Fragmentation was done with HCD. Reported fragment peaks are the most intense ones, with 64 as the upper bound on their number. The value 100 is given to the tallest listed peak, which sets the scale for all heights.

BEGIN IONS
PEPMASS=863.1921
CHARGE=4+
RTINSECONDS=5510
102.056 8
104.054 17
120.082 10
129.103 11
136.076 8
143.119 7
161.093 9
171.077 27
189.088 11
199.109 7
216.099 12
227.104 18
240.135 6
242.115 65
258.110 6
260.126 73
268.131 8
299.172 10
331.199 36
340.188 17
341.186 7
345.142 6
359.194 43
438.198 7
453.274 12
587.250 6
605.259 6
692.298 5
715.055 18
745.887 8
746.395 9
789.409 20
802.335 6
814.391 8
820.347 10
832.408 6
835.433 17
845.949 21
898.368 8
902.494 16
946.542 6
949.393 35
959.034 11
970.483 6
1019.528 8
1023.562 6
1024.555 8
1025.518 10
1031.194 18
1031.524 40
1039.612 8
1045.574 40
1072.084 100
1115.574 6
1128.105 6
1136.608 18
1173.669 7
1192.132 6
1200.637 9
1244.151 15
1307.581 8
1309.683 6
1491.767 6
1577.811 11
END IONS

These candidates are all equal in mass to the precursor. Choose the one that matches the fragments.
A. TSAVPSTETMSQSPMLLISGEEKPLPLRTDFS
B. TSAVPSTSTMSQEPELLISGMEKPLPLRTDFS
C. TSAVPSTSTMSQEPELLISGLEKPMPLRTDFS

Answer: B
Tally of matched b and y ions: 12 for A, 23 for B and 21 for C.

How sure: 0.99
Explained peaks: 102.056 -> imm. E; 104.054 -> imm. M; 120.082 -> imm. F; 161.093 -> a2; 171.077 -> b2-H2O; 189.088 -> b2; 199.109 -> int(EP-CO); 216.099 -> int(SQ); 227.104 -> int(EP); 242.115 -> b3-H2O; 258.110 -> int(QE); 260.126 -> b3; 331.199 -> a4; 340.188 -> int(PEL); 341.186 -> b4-H2O; 345.142 -> int(SQE); 359.194 -> b4; 453.274 -> int(PELL); 605.259 -> int(PSTSTM); 715.055 -> y19 3+; 745.887 -> y13 2+; 746.395 -> y13 2+ isotope; 789.409 -> y14 2+; 814.391 -> b9-H2O; 832.408 -> b9; 835.433 -> y7; 845.949 -> y15 2+; 902.494 -> y16 2+; 959.034 -> y17 2+; 1023.562 -> y18 2+; 1031.194 -> y28 3+; 1031.524 -> y28 3+ isotope; 1045.574 -> y9; 1072.084 -> y19 2+; 1115.574 -> b31 3+; 1128.105 -> y20-NH3 2+; 1136.608 -> y20 2+; 1173.669 -> y10; 1192.132 -> y21-NH3 2+; 1200.637 -> y21 2+; 1244.151 -> y22 2+; 1307.581 -> b13; 1309.683 -> y23 2+; 1577.811 -> y14